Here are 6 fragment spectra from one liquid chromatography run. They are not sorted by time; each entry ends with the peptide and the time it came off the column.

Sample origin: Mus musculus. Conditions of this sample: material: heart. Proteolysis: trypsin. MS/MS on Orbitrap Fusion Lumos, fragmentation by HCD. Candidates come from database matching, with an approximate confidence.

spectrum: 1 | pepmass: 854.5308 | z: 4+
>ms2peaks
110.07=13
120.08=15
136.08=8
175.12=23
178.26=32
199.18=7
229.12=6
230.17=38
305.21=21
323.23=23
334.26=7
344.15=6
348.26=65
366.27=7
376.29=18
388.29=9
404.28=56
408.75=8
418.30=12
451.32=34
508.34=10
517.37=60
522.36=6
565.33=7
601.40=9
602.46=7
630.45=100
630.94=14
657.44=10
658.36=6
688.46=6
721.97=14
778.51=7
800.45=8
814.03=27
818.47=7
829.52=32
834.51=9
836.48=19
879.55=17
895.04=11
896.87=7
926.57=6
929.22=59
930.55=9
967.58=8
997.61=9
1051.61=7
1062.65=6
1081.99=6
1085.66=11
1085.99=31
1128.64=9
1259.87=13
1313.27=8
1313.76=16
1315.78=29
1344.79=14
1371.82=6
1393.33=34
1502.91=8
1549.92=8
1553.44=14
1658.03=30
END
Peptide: [TMTpro]-VILPPGK[TMTpro]ELAMPGEDLK[TMTpro]LSLILR
P(correct): 0.99
Fragment annotation: [(630.45, "b3"), (517.37, "b2"), (929.22, "y20+++"), (404.28, "b1"), (1393.33, "y20++"), (829.52, "y12++"), (1658.03, "y12"), (814.03, "b10++"), (175.12, "y1"), (305.21, "cleaved tag"), (376.29, "a1"), (879.55, "b11++"), (721.97, "b8++"), (1344.79, "y19++"), (1259.87, "y8"), (895.04, "y13++"), (657.44, "b7++"), (930.55, "y14++"), (601.40, "y5"), (896.87, "y19+++"), (1051.61, "y16++"), (602.46, "a3"), (778.51, "b9++"), (926.57, "int PPGK[TMTpro]EL"), (229.12, "int DL")]
Recorded at 102.0 min

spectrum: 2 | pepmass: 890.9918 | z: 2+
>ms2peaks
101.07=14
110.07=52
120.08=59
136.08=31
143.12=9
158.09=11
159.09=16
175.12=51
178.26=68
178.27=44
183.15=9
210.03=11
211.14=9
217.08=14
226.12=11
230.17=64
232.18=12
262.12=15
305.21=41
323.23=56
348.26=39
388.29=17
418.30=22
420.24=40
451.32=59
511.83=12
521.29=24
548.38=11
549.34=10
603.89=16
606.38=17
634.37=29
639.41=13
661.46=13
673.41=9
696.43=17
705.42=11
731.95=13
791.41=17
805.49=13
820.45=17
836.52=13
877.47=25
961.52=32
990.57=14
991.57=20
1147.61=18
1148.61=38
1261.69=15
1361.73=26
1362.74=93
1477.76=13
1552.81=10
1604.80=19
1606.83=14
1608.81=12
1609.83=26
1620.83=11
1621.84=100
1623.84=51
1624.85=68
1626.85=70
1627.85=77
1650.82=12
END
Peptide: [TMTpro]-DTLWGLFNNLQR
P(correct): 0.99
Fragment annotation: [(120.08, "F immonium"), (175.12, "y1"), (305.21, "cleaved tag"), (420.24, "b1"), (961.52, "y8"), (634.37, "b3"), (1361.73, "y11"), (877.47, "b5"), (521.29, "b2"), (1147.61, "y9"), (791.41, "y6"), (820.45, "b4"), (606.38, "a3"), (159.09, "W immonium"), (101.07, "Q immonium"), (990.57, "b6"), (158.09, "y1-NH3")]
Recorded at 101.4 min

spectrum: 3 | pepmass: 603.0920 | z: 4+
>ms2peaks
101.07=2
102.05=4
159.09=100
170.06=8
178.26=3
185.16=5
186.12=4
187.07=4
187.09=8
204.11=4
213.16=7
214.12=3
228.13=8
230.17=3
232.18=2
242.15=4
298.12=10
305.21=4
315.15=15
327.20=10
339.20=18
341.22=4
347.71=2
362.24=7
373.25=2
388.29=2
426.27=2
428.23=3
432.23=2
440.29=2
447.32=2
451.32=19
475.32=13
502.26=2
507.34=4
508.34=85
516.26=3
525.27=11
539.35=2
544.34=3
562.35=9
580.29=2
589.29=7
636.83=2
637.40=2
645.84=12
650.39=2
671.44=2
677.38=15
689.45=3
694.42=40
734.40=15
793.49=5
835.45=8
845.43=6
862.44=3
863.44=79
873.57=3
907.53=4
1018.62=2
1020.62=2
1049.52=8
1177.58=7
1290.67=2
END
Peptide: [TMTpro]-GLSDGEWQLVLNVWGK[TMTpro]
P(correct): 0.99
Fragment annotation: [(159.09, "W immonium"), (508.34, "y2"), (863.44, "b6"), (694.42, "y3"), (451.32, "y1"), (339.20, "y3-NH3++"), (677.38, "b4"), (734.40, "b5"), (315.15, "int WQ"), (475.32, "b2"), (327.20, "int VLN"), (562.35, "b3"), (228.13, "int LN"), (835.45, "a6"), (1049.52, "b7"), (362.24, "b1"), (1177.58, "b8"), (213.16, "int LV"), (845.43, "b6-H2O"), (185.16, "int LV-CO"), (793.49, "y4"), (907.53, "y5"), (305.21, "cleaved tag"), (186.12, "int NV-CO"), (341.22, "int QLV"), (242.15, "int QL"), (187.07, "int GE"), (102.05, "E immonium"), (428.23, "int WQL"), (214.12, "int NV"), (544.34, "b3-H2O"), (101.07, "Q immonium"), (1290.67, "b9"), (447.32, "a2"), (426.27, "int VLNV"), (347.71, "y3++"), (440.29, "int LVLN"), (1020.62, "y6")]
Recorded at 115.1 min

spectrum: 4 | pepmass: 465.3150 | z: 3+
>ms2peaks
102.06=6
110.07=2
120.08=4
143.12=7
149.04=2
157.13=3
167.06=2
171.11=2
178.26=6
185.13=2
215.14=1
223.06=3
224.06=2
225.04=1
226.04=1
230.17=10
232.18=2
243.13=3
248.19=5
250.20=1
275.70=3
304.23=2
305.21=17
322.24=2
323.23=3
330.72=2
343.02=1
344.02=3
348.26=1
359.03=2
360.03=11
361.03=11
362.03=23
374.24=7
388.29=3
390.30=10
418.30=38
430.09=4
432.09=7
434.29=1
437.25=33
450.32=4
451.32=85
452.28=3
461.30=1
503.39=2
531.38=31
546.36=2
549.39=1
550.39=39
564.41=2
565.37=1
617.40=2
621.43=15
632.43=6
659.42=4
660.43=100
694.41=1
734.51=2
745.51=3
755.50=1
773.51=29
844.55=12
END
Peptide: [TMTpro]-IIELAVK[TMTpro]
P(correct): 0.99
Fragment annotation: [(660.43, "b3"), (451.32, "y1"), (550.39, "y2"), (418.30, "b1"), (531.38, "b2"), (773.51, "b4"), (305.21, "cleaved tag"), (621.43, "y3"), (844.55, "b5"), (390.30, "a1"), (143.12, "int AV-CO"), (102.06, "E immonium"), (632.43, "a3"), (745.51, "a4"), (157.13, "int LA-CO"), (243.13, "int IE"), (275.70, "y2++"), (185.13, "int LA"), (503.39, "a2"), (734.51, "y4"), (171.11, "int AV"), (215.14, "int IE-CO"), (755.50, "b4-H2O"), (434.29, "y1-NH3")]
Recorded at 74.4 min

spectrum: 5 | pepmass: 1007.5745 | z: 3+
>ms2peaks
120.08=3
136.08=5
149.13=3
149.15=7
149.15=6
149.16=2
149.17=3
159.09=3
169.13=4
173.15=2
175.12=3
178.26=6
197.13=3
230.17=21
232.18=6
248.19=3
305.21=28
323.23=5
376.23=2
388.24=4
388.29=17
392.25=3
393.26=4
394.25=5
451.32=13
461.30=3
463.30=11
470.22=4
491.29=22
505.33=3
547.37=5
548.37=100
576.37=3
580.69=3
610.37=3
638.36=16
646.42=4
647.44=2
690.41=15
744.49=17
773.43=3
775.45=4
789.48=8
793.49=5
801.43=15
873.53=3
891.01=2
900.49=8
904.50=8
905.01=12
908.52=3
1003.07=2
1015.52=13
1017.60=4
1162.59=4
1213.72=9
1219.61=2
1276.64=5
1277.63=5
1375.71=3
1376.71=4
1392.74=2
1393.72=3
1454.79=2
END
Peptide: [TMTpro]-WFYVDFGGVK[TMTpro]PVGSEPVPK[TMTpro]
P(correct): 0.99
Fragment annotation: [(548.37, "y2"), (305.21, "cleaved tag"), (491.29, "b1"), (744.49, "y4"), (638.36, "b2"), (801.43, "b3"), (451.32, "y1"), (1015.52, "b5"), (905.01, "b10++ 13C"), (463.30, "a1"), (1213.72, "y9"), (904.50, "b10++"), (900.49, "b4"), (1277.63, "b8 13C"), (136.08, "Y immonium"), (1276.64, "b8"), (169.13, "int PV-CO"), (646.42, "int GGVK[TMTpro]"), (470.22, "int PVGSE"), (1162.59, "b6"), (1376.71, "b9 13C"), (197.13, "int PV"), (1375.71, "b9"), (773.43, "a3"), (120.08, "F immonium"), (610.37, "a2"), (159.09, "W immonium"), (873.53, "y5"), (647.44, "y3"), (1219.61, "b7")]
Recorded at 93.4 min

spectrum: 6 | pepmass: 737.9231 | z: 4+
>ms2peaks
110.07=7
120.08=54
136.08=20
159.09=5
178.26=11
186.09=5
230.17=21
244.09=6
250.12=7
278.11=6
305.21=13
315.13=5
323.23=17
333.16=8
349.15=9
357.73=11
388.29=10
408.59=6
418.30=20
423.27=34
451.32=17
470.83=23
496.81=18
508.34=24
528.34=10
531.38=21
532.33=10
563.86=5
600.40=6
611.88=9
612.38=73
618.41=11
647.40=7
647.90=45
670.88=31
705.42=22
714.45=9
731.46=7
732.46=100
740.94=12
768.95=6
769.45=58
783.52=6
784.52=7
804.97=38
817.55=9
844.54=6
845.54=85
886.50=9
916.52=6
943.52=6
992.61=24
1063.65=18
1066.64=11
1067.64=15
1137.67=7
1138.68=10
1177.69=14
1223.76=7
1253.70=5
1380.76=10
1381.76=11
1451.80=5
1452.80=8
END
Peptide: [TMTpro]-LLSNLFANYAGADAPADK[TMTpro]GK[TMTpro]
P(correct): 0.99
Fragment annotation: [(732.46, "b4"), (845.54, "b5"), (612.38, "y6++"), (769.45, "y10++"), (120.08, "F immonium"), (647.90, "y7++"), (804.97, "y11++"), (508.34, "y2"), (992.61, "b6"), (470.83, "y3++"), (705.42, "y8++"), (531.38, "b2"), (418.30, "b1"), (136.08, "Y immonium"), (1063.65, "b7"), (451.32, "y1"), (1177.69, "b8"), (305.21, "cleaved tag"), (740.94, "y9++"), (618.41, "b3"), (528.34, "y4++"), (349.15, "int ANY"), (886.50, "y12++"), (817.55, "a5"), (714.45, "b4-H2O"), (333.16, "int FAN"), (1452.80, "b11-NH3 13C"), (250.12, "int NY-CO"), (1223.76, "y6"), (600.40, "b3-H2O"), (244.09, "int GAD"), (943.52, "y13++"), (408.59, "y6+++"), (278.11, "int NY"), (186.09, "int AN"), (1451.80, "b11-NH3"), (563.86, "y5++"), (315.13, "int AGAD")]
Recorded at 91.5 min